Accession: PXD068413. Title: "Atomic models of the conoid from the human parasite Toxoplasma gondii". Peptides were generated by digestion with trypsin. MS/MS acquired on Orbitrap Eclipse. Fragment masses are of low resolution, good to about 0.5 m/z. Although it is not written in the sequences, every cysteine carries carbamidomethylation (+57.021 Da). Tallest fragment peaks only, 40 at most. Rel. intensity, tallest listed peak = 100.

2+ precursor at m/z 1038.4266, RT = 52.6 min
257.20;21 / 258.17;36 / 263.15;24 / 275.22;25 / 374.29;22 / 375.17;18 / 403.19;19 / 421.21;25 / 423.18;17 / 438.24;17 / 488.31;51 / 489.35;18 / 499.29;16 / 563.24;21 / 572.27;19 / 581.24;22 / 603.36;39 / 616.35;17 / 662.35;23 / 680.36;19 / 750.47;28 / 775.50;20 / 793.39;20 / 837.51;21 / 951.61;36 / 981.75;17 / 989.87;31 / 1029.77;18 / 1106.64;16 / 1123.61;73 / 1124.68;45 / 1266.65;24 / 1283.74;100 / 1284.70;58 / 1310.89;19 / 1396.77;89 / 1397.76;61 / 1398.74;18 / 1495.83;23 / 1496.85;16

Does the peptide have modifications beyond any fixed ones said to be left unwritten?
Yes. Present: oxidation on M3.

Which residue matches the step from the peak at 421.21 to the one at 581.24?
Measured gap 160.03 versus residue mass 160.03: a match to cysteine (C) with carbamidomethylation.

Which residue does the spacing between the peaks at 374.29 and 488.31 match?
Observed 114.02, residue mass 114.04, matched to asparagine (N).

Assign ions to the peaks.
257.20 y2-H2O
258.17 y2-NH3
275.22 y2
374.29 y3
403.19 b4-H2O
421.21 b4
488.31 y4
489.35 y4 iso1
563.24 b5-H2O
581.24 b5
603.36 y5
662.35 b6-H2O
680.36 b6
750.47 y6
775.50 b7-H2O
793.39 b7
837.51 y7
951.61 y8
1029.77 prec-H2O++
1106.64 y10-NH3
1123.61 y10
1124.68 y10 iso1
1266.65 y11-NH3
1283.74 y11
1284.70 y11 iso1
1396.77 y12
1397.76 y12 iso1
1495.83 y13
1496.85 y13 iso1

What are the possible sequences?
GTM[Oxidation]DCVLCGDNSFDNVQK
Probability correct: 99%